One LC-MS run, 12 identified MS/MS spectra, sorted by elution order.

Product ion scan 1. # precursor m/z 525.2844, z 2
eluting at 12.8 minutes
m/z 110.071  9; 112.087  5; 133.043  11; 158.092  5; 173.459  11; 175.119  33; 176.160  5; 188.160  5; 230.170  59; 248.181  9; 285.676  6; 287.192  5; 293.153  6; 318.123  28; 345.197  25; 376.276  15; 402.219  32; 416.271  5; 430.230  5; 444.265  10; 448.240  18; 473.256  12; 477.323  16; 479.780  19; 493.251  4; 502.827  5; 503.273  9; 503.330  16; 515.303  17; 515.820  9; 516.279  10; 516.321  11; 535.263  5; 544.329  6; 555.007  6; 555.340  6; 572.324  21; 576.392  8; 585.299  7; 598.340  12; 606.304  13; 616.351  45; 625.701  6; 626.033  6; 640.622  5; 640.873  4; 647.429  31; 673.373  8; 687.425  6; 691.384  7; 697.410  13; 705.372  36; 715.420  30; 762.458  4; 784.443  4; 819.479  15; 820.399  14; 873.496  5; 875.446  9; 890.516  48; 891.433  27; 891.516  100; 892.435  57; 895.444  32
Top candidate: [+229.1629]-DVATVC[+57.0215]R, probability 99%
Peak assignments: 230.170 -> tag ion; 616.351 -> b4+; 705.372 -> y6+; 175.119 -> y1+; 715.420 -> b5+; 318.123 -> y2-NH3+; 345.197 -> b1+; 515.303 -> b3+; 697.410 -> b5-H2O+; 606.304 -> y5+; 598.340 -> b4-H2O+; 133.043 -> C(cam) immonium; 444.265 -> b2+; 516.279 -> precursor-H2O++; 875.446 -> b6+; 687.425 -> a5+; 535.263 -> y4+; 416.271 -> a2+; 158.092 -> y1-NH3+; 112.087 -> R-NH3 immonium

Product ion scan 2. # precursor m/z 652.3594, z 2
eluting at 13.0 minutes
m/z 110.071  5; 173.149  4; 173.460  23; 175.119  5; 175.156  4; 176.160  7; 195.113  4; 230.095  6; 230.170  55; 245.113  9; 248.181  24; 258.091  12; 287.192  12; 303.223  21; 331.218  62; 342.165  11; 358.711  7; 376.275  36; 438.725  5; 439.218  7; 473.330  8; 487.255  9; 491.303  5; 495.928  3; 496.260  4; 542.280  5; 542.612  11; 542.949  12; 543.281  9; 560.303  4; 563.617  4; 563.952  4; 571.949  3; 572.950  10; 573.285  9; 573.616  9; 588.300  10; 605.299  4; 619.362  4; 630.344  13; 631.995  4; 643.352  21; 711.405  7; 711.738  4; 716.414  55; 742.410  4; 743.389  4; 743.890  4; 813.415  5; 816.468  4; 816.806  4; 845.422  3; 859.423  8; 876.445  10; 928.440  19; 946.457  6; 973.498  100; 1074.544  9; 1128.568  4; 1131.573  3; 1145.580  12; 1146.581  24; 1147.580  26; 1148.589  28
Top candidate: [+229.1629]-TPC[+57.0215]PQDK[+229.1629], probability 99%
Peak assignments: 973.498 -> y6+; 331.218 -> b1+; 716.414 -> y4+; 230.170 -> tag ion; 376.275 -> y1+; 643.352 -> precursor-H2O++; 303.223 -> a1+; 928.440 -> b6+; 258.091 -> internal-PC[+57.0215]; 588.300 -> b3+; 876.445 -> y5+; 487.255 -> y6++; 859.423 -> y5-NH3+; 358.711 -> y4++; 230.095 -> internal-PC[+57.0215]-CO; 813.415 -> b5+; 491.303 -> y2+; 438.725 -> y5++; 619.362 -> y3+; 560.303 -> a3+

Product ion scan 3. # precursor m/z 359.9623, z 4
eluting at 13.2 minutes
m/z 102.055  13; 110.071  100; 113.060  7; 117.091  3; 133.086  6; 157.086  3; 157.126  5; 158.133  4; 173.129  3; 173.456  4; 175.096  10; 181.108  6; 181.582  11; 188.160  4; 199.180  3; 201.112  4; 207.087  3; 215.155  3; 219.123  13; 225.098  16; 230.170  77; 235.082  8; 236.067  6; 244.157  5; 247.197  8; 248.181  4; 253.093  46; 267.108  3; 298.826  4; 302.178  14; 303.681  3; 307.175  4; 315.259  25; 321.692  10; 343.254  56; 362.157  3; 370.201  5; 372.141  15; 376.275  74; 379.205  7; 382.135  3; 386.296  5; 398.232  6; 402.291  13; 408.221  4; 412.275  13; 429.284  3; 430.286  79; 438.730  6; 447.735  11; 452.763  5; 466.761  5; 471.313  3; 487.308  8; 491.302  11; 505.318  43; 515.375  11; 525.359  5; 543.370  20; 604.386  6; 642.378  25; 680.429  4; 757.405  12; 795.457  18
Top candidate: [+229.1629]-ISIHDHEK[+229.1629], probability 99%
Peak assignments: 110.071 -> H immonium; 430.286 -> b2+; 230.170 -> tag ion; 376.275 -> y1+; 343.254 -> b1+; 253.093 -> internal-HD; 505.318 -> y2+; 642.378 -> y3+; 315.259 -> a1+; 543.370 -> b3+; 795.457 -> b5+; 225.098 -> internal-HD-CO; 402.291 -> a2+; 412.275 -> b2-H2O+; 102.055 -> E immonium; 757.405 -> y4+; 447.735 -> y5++; 515.375 -> a3+; 321.692 -> y3++; 487.308 -> y2-H2O+; 379.205 -> y4++; 398.232 -> b5++; 438.730 -> y5-H2O++; 525.359 -> b3-H2O+; 370.201 -> y4-H2O++; 466.761 -> b6++; 244.157 -> y2-H2O++; 680.429 -> b4+; 298.826 -> y5+++; 382.135 -> internal-DHE; 267.108 -> internal-HE

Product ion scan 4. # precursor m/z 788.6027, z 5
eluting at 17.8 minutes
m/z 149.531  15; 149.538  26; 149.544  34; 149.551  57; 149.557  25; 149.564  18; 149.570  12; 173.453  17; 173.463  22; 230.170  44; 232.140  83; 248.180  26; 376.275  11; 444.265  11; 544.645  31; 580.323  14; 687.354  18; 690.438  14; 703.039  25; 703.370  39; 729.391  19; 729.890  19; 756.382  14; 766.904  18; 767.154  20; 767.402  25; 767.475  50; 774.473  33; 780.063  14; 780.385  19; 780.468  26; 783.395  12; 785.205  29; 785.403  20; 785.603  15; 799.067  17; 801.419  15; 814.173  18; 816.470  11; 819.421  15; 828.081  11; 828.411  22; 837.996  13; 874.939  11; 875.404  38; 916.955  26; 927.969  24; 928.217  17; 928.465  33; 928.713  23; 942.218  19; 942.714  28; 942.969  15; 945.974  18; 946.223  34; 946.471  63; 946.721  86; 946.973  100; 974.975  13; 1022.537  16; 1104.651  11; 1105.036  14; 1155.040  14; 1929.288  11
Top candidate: [+229.1629]-VDQDK[+229.1629]DK[+229.1629]DC[+57.0215]SLDC[+57.0215]AGSPQK[+229.1629]PLC[+57.0215]ASDGR, probability 90%
Peak assignments: 232.140 -> y2+; 230.170 -> tag ion; 703.370 -> b12+++ isotope; 875.404 -> y8+; 544.645 -> b8+++; 785.205 -> precursor-NH3^5; 916.955 -> y15++; 703.039 -> b12+++; 828.411 -> b16+++ isotope; 785.403 -> precursor-NH3^5 isotope; 729.890 -> y11++ isotope; 729.391 -> y11++; 687.354 -> b4+; 799.067 -> b15+++; 801.419 -> y13++; 785.603 -> precursor-NH3^5 2nd isotope; 756.382 -> b13+++; 780.063 -> b14+++; 580.323 -> b6++; 444.265 -> b2+; 828.081 -> b16+++; 816.470 -> b8++

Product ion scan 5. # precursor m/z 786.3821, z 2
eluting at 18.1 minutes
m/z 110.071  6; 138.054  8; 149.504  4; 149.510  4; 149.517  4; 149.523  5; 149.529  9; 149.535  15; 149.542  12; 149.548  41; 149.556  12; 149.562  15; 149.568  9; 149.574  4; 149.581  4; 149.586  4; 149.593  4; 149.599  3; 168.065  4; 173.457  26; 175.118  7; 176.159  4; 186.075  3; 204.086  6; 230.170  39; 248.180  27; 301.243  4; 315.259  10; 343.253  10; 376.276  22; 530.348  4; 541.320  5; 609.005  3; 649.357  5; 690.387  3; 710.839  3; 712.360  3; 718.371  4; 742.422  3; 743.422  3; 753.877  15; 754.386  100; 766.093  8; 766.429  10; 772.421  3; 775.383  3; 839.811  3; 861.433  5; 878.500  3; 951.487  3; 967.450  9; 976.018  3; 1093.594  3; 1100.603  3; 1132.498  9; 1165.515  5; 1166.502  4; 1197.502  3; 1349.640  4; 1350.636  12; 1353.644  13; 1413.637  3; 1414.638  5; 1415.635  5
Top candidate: [+229.1629]-IM[+15.9949]DC[+57.0215]VGC[+57.0215]DK[+229.1629], probability 85%
Peak assignments: 754.386 -> precursor-CH4SO++; 230.170 -> tag ion; 376.276 -> y1+; 343.253 -> b1+; 315.259 -> a1+; 1132.498 -> b8-CH4SO+; 967.450 -> y6+; 541.320 -> b3-CH4SO+; 1165.515 -> y8-CH4SO+

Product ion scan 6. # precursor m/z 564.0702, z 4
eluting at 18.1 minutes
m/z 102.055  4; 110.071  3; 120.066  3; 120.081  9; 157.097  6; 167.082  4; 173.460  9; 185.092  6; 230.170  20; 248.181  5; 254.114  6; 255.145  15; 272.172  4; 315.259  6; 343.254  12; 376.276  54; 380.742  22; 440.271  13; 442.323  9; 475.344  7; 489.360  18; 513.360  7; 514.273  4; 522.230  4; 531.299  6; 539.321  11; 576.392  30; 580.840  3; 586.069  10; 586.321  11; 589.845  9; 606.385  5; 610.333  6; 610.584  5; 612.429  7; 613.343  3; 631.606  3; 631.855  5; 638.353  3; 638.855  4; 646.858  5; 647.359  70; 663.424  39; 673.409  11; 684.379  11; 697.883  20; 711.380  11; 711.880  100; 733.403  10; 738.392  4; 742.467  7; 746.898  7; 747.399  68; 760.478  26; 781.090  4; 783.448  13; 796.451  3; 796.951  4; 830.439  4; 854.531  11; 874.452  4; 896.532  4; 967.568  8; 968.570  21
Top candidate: [+229.1629]-YK[+229.1629]EPTTDEAPSSIK[+229.1629], probability 99%
Peak assignments: 711.880 -> b8++; 647.359 -> b7++; 747.399 -> b9++; 376.276 -> y1+; 663.424 -> y4+; 576.392 -> y3+; 760.478 -> y5+; 380.742 -> y5++; 230.170 -> tag ion; 489.360 -> y2+; 440.271 -> b3++; 539.321 -> b5++; 589.845 -> b6++; 742.467 -> y5-H2O+; 185.092 -> internal-PS; 157.097 -> internal-PS-CO; 638.855 -> b7-H2O++ isotope; 102.055 -> E immonium; 830.439 -> b11-H2O++; 167.082 -> internal-PS-H2O; 874.452 -> b12-NH3++; 738.392 -> b9-H2O++; 580.840 -> b6-H2O++; 638.353 -> b7-H2O++

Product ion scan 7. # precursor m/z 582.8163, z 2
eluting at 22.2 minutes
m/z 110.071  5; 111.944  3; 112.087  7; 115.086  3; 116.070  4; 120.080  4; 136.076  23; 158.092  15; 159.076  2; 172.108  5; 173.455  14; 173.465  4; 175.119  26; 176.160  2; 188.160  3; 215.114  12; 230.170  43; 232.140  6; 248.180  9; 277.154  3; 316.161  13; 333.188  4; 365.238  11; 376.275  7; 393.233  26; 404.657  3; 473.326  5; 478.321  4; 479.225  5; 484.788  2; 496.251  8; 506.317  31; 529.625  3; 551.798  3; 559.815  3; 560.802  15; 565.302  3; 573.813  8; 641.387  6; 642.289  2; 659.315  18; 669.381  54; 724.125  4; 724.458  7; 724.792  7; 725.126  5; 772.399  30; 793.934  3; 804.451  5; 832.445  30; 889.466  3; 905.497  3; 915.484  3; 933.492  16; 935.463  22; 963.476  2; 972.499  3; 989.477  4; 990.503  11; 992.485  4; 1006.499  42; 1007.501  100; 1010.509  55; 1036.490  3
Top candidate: [+229.1629]-YLYYTGR, probability 99%
Peak assignments: 669.381 -> b3+; 230.170 -> tag ion; 506.317 -> b2+; 832.445 -> b4+; 772.399 -> y6+; 175.119 -> y1+; 393.233 -> b1+; 136.076 -> Y immonium; 659.315 -> y5+; 933.492 -> b5+; 158.092 -> y1-NH3+; 316.161 -> y3-NH3+; 215.114 -> y2-NH3+; 365.238 -> a1+; 573.813 -> precursor-H2O++; 496.251 -> y4+; 112.087 -> R-NH3 immonium; 641.387 -> a3+; 232.140 -> y2+; 804.451 -> a4+; 479.225 -> y4-NH3+; 478.321 -> a2+; 333.188 -> y3+; 915.484 -> b5-H2O+; 972.499 -> b6-H2O+; 905.497 -> a5+; 277.154 -> internal-LY; 159.076 -> internal-TG; 642.289 -> y5-NH3+

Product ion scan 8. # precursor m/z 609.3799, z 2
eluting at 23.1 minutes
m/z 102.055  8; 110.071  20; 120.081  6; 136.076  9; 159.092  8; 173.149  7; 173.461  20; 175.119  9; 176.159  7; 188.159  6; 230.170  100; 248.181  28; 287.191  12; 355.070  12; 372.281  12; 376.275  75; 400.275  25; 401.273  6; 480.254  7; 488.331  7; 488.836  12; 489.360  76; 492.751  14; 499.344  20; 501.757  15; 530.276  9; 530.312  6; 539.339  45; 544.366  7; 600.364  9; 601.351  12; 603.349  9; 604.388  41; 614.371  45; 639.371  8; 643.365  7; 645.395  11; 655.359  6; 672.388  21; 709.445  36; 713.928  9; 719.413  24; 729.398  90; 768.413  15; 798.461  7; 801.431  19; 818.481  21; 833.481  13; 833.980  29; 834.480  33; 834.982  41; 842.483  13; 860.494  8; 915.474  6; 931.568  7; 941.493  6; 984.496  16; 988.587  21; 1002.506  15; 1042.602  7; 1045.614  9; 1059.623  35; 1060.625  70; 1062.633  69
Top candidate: [+229.1629]-GLVDDIK[+229.1629], probability 99%
Peak assignments: 230.170 -> tag ion; 729.398 -> b5+; 489.360 -> y2+; 376.275 -> y1+; 614.371 -> b4+; 604.388 -> y3+; 400.275 -> b2+; 719.413 -> y4+; 818.481 -> y5+; 499.344 -> b3+; 842.483 -> b6+; 287.191 -> b1+; 372.281 -> a2+; 931.568 -> y6+

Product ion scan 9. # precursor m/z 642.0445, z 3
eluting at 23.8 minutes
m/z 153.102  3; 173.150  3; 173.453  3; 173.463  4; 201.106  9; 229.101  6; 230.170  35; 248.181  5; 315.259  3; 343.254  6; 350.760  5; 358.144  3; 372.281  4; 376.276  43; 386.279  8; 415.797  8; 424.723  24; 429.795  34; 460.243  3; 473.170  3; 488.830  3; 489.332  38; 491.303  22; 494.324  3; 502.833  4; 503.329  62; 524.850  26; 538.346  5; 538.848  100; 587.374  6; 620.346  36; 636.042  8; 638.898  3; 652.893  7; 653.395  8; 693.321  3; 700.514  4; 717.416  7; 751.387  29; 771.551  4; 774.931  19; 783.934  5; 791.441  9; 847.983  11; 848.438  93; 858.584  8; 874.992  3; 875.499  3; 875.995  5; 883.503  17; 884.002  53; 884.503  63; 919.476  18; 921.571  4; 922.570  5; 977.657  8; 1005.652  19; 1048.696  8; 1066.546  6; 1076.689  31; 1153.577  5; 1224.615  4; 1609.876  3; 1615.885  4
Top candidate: [+229.1629]-LK[+229.1629]ASFAPMEDK[+229.1629], probability 99%
Peak assignments: 538.848 -> b6++; 848.438 -> y5+; 503.329 -> b5++; 376.276 -> y1+; 620.346 -> y3+; 230.170 -> tag ion; 429.795 -> b4++; 1076.689 -> b6+; 751.387 -> y4+; 424.723 -> y5++; 491.303 -> y2+; 1005.652 -> b5+; 774.931 -> b10++; 919.476 -> y6+; 201.106 -> internal-PM-CO; 791.441 -> y10++; 653.395 -> b8++ isotope; 636.042 -> precursor-H2O+++; 858.584 -> b4+; 1048.696 -> a6+; 386.279 -> b3++; 977.657 -> a5+; 717.416 -> b9++; 652.893 -> b8++; 343.254 -> b1+; 587.374 -> b7++; 1066.546 -> y7+; 229.101 -> internal-PM; 350.760 -> b2++; 1153.577 -> y8+; 1224.615 -> y9+; 700.514 -> b2+; 771.551 -> b3+; 315.259 -> a1+; 473.170 -> internal-PMED; 494.324 -> b5-H2O++; 460.243 -> y6++; 358.144 -> internal-PME

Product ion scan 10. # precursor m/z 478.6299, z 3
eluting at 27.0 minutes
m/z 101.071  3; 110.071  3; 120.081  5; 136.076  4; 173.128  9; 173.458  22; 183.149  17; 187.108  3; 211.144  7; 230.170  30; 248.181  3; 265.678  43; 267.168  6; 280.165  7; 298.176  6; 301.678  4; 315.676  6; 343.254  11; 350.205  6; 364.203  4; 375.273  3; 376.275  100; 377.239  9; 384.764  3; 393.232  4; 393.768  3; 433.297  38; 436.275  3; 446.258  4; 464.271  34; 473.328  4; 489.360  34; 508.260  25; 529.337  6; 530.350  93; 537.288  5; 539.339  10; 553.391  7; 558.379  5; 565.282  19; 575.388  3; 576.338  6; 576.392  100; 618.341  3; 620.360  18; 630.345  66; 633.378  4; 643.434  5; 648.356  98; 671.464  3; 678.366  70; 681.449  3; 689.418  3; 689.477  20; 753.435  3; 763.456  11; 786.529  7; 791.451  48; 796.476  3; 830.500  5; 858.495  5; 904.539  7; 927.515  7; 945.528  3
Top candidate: [+229.1629]-FSPSPLSIK[+229.1629], probability 99%
Peak assignments: 576.392 -> y3+; 376.275 -> y1+; 648.356 -> b4+; 630.345 -> b4-H2O+; 489.360 -> y2+; 464.271 -> b2+; 230.170 -> tag ion; 689.477 -> y4+; 620.360 -> a4+; 183.149 -> internal-PL-CO; 377.239 -> b1+; 786.529 -> y5+; 211.144 -> internal-PL; 280.165 -> internal-SPL-H2O; 927.515 -> b7-H2O+; 298.176 -> internal-SPL; 858.495 -> b6+; 830.500 -> a6+; 120.081 -> F immonium; 558.379 -> y3-H2O+; 446.258 -> b2-H2O+; 671.464 -> y4-H2O+; 945.528 -> b7+; 384.764 -> y5-H2O++; 436.275 -> a2+; 393.768 -> y5++
Likely interfering peptide: [+229.1629]-YDGIILPGK[+229.1629], charge 3, m/z 478.63; its peaks: 433.297 -> y2+; 508.260 -> b2+; 530.350 -> y3+; 565.282 -> b3+; 643.434 -> y4+; 678.366 -> b4+; 791.451 -> b5+; 904.539 -> b6+

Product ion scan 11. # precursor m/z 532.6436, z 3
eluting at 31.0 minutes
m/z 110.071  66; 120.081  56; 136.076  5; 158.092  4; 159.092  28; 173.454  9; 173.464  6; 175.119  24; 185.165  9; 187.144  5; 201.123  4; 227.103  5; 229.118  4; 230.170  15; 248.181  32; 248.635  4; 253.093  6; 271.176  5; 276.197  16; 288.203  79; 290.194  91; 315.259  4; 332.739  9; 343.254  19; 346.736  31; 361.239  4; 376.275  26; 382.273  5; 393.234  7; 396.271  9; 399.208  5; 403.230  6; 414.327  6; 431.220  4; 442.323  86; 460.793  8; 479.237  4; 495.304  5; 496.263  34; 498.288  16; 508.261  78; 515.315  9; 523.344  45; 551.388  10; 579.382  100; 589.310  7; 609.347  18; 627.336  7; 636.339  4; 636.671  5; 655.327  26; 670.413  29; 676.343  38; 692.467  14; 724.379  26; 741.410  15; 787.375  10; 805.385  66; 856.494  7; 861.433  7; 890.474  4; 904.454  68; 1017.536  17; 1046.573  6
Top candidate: [+229.1629]-LVHLVESWDLR, probability 99%
Peak assignments: 579.382 -> b3+; 290.194 -> b3++; 442.323 -> b2+; 288.203 -> y2+; 904.454 -> y7+; 110.071 -> H immonium; 805.385 -> y6+; 676.343 -> y5+; 346.736 -> b4++; 159.092 -> W immonium; 175.119 -> y1+; 343.254 -> b1+; 1017.536 -> y8+; 230.170 -> tag ion; 692.467 -> b4+; 551.388 -> a3+; 787.375 -> y6-H2O+; 396.271 -> b5++; 460.793 -> b6++; 589.310 -> y4+; 627.336 -> y10++; 403.230 -> y3+; 414.327 -> a2+; 271.176 -> y2-NH3+; 495.304 -> b7-H2O++; 315.259 -> a1+; 229.118 -> internal-VE; 201.123 -> internal-VE-CO; 158.092 -> y1-NH3+

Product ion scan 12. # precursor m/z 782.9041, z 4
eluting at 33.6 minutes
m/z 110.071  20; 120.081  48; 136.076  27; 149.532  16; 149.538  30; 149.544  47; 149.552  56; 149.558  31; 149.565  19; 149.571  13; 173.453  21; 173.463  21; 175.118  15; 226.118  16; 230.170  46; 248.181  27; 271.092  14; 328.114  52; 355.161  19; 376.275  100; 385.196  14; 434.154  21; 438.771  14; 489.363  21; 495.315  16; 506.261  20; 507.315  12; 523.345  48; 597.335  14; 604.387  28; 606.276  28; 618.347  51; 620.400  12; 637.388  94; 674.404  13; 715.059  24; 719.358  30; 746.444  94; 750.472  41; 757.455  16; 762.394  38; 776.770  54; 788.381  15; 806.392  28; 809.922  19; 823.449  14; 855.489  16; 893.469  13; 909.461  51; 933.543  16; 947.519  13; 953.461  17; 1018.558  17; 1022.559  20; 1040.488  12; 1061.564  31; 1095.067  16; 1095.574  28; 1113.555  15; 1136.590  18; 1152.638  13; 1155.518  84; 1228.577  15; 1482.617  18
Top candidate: [+229.1629]-FQEQFLNVSGMPQELNQYPC[+57.0215]LK[+229.1629], probability 90%
Peak assignments: 376.275 -> y1+; 746.444 -> y4+; 909.461 -> b5+; 120.081 -> F immonium; 230.170 -> tag ion; 762.394 -> b4+; 136.076 -> Y immonium; 489.363 -> y2+; 1022.559 -> b6+; 355.161 -> internal-PQE; 809.922 -> y11++; 1136.590 -> b7+
Likely interfering peptide: [+229.1629]-TC[+57.0215]DISFSDPDDLLNFK[+229.1629], charge 3, m/z 782.39; its peaks: 523.345 -> y2+; 606.276 -> b3+; 637.388 -> y3+; 719.358 -> b4+; 750.472 -> y4+; 806.392 -> b5+; 953.461 -> b6+; 1040.488 -> b7+; 1155.518 -> b8+; 1482.617 -> b11+

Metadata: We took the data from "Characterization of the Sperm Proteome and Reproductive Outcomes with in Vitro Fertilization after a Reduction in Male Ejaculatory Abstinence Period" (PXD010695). Organism of origin: Homo sapiens. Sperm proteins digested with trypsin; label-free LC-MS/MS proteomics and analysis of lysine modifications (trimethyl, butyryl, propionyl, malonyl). Sample conditions: material: sperm from semen; clinical group: normal. Protease for the digest: trypsin. Peptides were fragmented with HCD and the spectra were recorded on Orbitrap Fusion.